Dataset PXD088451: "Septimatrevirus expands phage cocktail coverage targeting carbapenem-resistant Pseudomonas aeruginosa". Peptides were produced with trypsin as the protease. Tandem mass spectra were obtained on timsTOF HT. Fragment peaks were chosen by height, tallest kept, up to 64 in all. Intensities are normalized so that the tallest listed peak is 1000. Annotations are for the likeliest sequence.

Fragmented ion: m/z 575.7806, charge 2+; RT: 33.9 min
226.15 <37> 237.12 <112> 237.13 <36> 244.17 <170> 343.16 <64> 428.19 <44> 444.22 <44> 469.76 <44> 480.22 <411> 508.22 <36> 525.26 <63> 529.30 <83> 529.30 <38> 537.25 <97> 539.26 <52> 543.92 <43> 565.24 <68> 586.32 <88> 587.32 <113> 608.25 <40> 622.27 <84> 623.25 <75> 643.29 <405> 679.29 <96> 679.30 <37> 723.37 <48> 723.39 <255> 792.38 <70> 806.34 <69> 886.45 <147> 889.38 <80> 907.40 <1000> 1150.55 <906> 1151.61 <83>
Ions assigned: 244.17: y2 +PK; 529.30: y5 +GLD; 586.32: y6 +G; 723.39: y7 +H; 886.45: y8 +Y; 525.26: y9 2+ +Y; 428.19: b3 +TYY; 565.24: b4 +H; 622.27: b5 +G; 679.29: b6 +G; 792.38: b7 +L; 907.40: b8 +D; 889.38: b8-H2O; 237.12: a2; 537.25: a4; 1150.55: parent
Call: TYYHGGLDPK
Confidence: very strong
Elemental formula: C53H75N13O16 | Error: +1.0 ppm | Intensity explained: 67% | Backbone bonds with an ion: 8 of 9 | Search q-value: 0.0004 | Observed mass: 1149.547 Da | Specificity: one end was not made by the enzyme | Order taken from the database: P9-K10